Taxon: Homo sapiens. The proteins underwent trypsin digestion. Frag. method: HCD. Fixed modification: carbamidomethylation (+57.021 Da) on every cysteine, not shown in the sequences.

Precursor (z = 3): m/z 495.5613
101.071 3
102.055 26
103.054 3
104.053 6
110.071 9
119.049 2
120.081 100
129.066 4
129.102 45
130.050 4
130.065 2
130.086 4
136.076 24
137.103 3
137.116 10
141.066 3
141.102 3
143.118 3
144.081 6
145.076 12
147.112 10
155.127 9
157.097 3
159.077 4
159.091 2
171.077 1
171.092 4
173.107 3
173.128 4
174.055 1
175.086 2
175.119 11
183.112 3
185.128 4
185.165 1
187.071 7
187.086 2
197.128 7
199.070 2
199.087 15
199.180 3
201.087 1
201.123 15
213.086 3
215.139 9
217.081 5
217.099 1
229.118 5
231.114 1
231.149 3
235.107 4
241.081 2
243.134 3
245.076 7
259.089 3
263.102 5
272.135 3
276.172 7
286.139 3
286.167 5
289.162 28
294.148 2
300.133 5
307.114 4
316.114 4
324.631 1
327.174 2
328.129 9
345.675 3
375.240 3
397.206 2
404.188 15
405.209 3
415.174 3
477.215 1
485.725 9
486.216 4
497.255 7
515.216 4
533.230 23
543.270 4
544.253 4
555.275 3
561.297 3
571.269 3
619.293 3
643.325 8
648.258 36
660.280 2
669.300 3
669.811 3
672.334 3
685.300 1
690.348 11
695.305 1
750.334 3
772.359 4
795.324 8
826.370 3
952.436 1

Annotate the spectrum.
175.119 y_1
289.162 y_2
404.188 y_3
533.230 y_4
648.258 y_5
324.631 y_5 2+
795.324 y_6
669.300 y_11 2+
276.172 b_2
375.240 b_3
561.297 b_5
690.348 b_6
345.675 b_6 2+
952.436 b_8
272.135 y_2-NH3
515.216 y_4-H2O
316.114 y_5-NH3 2+
672.334 b_6-H2O
286.139 int. VGE
102.055 Imm-E
120.081 Imm-F

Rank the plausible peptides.
1. FKVGEEFDEDNR - confident

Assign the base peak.
m/z: 120.081 | Ion: Imm-F | Description: the immonium ion of phenylalanine

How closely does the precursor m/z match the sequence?
Calculated m/z: 495.5599; error: +2.8 ppm.